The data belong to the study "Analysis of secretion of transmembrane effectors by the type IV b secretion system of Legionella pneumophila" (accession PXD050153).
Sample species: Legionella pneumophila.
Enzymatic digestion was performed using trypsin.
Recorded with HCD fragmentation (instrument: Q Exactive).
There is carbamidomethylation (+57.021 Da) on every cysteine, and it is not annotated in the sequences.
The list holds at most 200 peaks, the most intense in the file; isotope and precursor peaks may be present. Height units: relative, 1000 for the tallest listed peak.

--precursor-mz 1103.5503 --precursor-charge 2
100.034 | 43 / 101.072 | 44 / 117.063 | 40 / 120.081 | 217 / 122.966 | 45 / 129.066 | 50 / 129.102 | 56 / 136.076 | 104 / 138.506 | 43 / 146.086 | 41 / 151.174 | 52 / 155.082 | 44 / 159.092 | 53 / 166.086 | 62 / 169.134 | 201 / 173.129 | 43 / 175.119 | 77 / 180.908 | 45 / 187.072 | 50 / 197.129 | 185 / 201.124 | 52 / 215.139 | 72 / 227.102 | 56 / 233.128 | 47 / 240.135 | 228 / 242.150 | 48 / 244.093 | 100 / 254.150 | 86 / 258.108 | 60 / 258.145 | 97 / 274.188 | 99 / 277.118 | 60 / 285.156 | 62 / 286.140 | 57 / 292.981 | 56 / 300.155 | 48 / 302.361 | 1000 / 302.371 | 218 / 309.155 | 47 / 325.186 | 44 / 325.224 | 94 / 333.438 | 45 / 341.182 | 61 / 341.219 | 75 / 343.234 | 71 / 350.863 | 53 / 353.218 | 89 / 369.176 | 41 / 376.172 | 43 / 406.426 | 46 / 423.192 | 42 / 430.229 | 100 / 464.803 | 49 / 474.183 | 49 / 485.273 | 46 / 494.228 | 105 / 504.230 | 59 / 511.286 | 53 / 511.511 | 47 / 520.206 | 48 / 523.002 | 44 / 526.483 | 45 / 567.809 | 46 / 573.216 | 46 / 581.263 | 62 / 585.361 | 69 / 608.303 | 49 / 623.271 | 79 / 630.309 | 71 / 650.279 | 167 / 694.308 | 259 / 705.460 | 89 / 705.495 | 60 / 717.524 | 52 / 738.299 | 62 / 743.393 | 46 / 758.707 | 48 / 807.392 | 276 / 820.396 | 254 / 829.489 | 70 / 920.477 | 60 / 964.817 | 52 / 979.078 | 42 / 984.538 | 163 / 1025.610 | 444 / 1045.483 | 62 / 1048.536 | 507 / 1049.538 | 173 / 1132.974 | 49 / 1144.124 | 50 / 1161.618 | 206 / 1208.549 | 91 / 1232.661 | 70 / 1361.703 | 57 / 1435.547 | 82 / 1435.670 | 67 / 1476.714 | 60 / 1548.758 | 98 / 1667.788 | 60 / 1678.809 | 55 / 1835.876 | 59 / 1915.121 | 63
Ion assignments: 1048.536 y10, 807.392 y7, 694.308 y6, 240.135 b3-H2O, 1161.618 y11, 1049.538 y10 M+1, 984.538 y10-CH4SO, 494.228 y4, 430.229 y4-CH4SO, 258.145 b3, 353.218 b4-H2O, 623.271 y5, 630.309 y6-CH4SO, 1232.661 y12, 1045.483 b11, 920.477 y8, 1476.714 y14, 1835.876 y18, 1361.703 y13, 129.102 a2, 511.286 b6-H2O, 242.150 int AIG, 743.393 y7-CH4SO, 423.192 y3
Call: VGTISANSDEAIGAIIAEAM[+15.9949]EK, high
Chemical formula: C92H156N24O36S
Calculated monoisotopic mass: 2205.0835 Da
Error: +1.2 ppm
Explained intensity: 31%
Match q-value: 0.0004
Cleavage: one end was not made by the enzyme